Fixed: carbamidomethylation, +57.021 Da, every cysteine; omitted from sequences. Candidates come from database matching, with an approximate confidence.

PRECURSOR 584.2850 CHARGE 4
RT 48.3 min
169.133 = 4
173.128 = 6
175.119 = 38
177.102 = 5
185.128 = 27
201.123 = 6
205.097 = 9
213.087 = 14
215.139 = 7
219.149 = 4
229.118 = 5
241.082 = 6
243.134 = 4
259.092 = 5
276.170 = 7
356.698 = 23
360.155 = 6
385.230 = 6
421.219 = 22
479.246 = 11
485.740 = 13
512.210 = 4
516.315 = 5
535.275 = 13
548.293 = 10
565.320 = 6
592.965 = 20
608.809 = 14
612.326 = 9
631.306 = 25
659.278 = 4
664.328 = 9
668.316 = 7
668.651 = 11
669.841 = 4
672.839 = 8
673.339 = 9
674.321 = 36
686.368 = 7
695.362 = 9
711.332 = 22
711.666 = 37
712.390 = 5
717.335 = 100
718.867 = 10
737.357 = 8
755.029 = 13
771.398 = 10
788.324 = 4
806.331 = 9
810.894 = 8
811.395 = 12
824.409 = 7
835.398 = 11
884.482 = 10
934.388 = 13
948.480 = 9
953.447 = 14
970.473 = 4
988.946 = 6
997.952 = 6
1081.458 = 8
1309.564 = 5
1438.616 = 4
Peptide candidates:
- ALEEDRFEQFVEEFYARR	0.99
Modified residues: none | Elemental formula: C105H152N28O33 | Calculated monoisotopic mass: 2333.1077 Da | Precursor mass error: +1.4 ppm | Bond coverage: 15 of 17 | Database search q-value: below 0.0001 | Protein: Queuine tRNA-ribosyltransferase (tgt, B6EK65) | Protein positions: 348-365 | Measured neutral mass: 2333.111 Da | Order not fixed by the main ion series: Y15-R17
Fragment assignments:
169.133 = 4 [unassigned]
173.128 = 6 [unassigned]
175.119 = 38 [y1]
177.102 = 5 [unassigned]
185.128 = 27 [b2]
201.123 = 6 [int VE-CO]
205.097 = 9 [unassigned]
213.087 = 14 [unassigned]
215.139 = 7 [int LE-CO]
219.149 = 4 [unassigned]
229.118 = 5 [int VE]
241.082 = 6 [int EE-H2O]
243.134 = 4 [int LE]
259.092 = 5 [int EE]
276.170 = 7 [unassigned]
356.698 = 23 [y5++]
360.155 = 6 [unassigned]
385.230 = 6 [y3-NH3]
421.219 = 22 [y6++]
479.246 = 11 [unassigned]
485.740 = 13 [y7++]
512.210 = 4 [unassigned]
516.315 = 5 [unassigned]
535.275 = 13 [y8++]
548.293 = 10 [y4-NH3]
565.320 = 6 [y4]
592.965 = 20 [y13+++]
608.809 = 14 [y9++]
612.326 = 9 [unassigned]
631.306 = 25 [y14+++]
659.278 = 4 [unassigned]
664.328 = 9 [y10-NH3++]
668.316 = 7 [unassigned]
668.651 = 11 [unassigned]
669.841 = 4 [unassigned]
672.839 = 8 [y10++]
673.339 = 9 [y10++ isotope]
674.321 = 36 [y15+++]
686.368 = 7 [unassigned]
695.362 = 9 [y5-NH3]
711.332 = 22 [unassigned]
711.666 = 37 [unassigned]
712.390 = 5 [y5]
717.335 = 100 [y16+++]
718.867 = 10 [unassigned]
737.357 = 8 [y11++]
755.029 = 13 [y17+++]
771.398 = 10 [unassigned]
788.324 = 4 [unassigned]
806.331 = 9 [unassigned]
810.894 = 8 [y12++]
811.395 = 12 [y12++ isotope]
824.409 = 7 [y6-NH3]
835.398 = 11 [unassigned]
884.482 = 10 [unassigned]
934.388 = 13 [unassigned]
948.480 = 9 [unassigned]
953.447 = 14 [y7-NH3]
970.473 = 4 [y7]
988.946 = 6 [unassigned]
997.952 = 6 [unassigned]
1081.458 = 8 [unassigned]
1309.564 = 5 [unassigned]
1438.616 = 4 [unassigned]

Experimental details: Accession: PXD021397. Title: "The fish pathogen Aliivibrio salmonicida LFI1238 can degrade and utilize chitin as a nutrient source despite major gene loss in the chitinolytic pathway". Origin (species): Aliivibrio salmonicida LFI1238. Recorded for this sample: strain: LFI1238; medium: minimal medium with 1% beta-chitin as sole carbon source; time: mid-exponential phase. The protease here was trypsin. Fragmentation by HCD; spectra measured on Q Exactive.